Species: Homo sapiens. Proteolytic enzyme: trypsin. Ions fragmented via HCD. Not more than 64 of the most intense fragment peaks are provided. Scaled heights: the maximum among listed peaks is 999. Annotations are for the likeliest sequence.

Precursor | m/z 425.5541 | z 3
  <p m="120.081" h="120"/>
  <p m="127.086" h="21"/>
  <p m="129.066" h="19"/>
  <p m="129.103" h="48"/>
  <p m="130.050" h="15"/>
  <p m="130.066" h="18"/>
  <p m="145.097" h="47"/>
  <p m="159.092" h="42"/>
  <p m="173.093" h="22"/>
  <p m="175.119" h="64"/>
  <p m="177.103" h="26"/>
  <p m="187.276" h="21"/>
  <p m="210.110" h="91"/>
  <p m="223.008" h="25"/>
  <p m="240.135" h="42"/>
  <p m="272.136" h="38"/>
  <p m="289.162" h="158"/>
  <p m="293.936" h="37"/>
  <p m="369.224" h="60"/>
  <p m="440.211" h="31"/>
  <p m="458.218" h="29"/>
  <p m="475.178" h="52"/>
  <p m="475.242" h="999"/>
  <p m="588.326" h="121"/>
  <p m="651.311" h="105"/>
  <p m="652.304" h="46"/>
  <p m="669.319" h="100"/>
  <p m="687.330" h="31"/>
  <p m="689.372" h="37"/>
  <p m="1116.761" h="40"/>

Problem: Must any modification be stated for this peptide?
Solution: Nope.

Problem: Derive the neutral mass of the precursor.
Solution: The calculation (m/z − 1.00728) × 3 returns 1273.640 Da.

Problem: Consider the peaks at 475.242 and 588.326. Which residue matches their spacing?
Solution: A difference of 113.084 is observed; it matches leucine or isoleucine (L/I), residue mass 113.084.

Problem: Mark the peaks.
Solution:
  159.092 immonium W
  175.119 y1
  240.135 b2-H2O
  272.136 y2-NH3
  289.162 y2
  440.211 b4-H2O
  475.242 y3
  588.326 y4
  669.319 b6-H2O
  687.330 b6
  689.372 y5

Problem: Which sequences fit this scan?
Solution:
1. EKAEQTIWNR	99%

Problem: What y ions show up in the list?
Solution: y1, y2, y3, y4 and y5.

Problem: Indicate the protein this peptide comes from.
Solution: Mitochondrial tRNA methylthiotransferase CDK5RAP1 (CDK5RAP1, Q96SZ6), residues 149 to 158.

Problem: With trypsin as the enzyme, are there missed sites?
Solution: Yes, 1: after K2.

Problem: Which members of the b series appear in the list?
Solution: b6.